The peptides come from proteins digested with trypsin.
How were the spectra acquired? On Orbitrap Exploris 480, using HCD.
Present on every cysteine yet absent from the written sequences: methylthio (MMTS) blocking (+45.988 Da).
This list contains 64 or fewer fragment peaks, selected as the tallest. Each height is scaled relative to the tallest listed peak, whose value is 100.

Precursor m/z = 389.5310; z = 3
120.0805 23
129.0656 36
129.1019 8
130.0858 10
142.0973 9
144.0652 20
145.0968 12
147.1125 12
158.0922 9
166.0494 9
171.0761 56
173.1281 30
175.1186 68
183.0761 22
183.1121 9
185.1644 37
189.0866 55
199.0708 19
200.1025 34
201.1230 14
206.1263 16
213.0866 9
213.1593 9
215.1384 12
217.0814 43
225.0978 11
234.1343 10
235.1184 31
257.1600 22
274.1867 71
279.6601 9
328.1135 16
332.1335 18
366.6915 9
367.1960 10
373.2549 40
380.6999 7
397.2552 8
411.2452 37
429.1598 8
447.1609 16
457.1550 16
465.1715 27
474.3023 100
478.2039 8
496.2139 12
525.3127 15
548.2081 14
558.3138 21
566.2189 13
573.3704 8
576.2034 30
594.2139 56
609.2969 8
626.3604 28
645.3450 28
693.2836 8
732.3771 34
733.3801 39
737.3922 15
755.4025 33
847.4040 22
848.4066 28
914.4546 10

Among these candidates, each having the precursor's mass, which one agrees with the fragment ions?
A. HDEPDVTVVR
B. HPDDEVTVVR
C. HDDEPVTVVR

Answer B: HPDDEVTVVR.

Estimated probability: 99%
Peak identities: 175.1186 -> y1; 274.1867 -> y2; 373.2549 -> y3; 474.3023 -> y4; 573.3704 -> y5; 235.1184 -> b2; 465.1715 -> b4; 594.2139 -> b5; 693.2836 -> b6; 158.0922 -> y1-NH3; 257.1600 -> y2-NH3; 914.4546 -> y8-H2O; 332.1335 -> b3-H2O; 447.1609 -> b4-H2O; 576.2034 -> b5-H2O; 566.2189 -> a5; 328.1135 -> internal PDD; 457.1550 -> internal PDDE
Another precursor seems to contribute: TDTDSSFHVR, 3+, precursor 388.85. Ions: 217.0814 -> b2; 411.2452 -> y3; 558.3138 -> y4; 645.3450 -> y5; 732.3771 -> y6; 847.4040 -> y7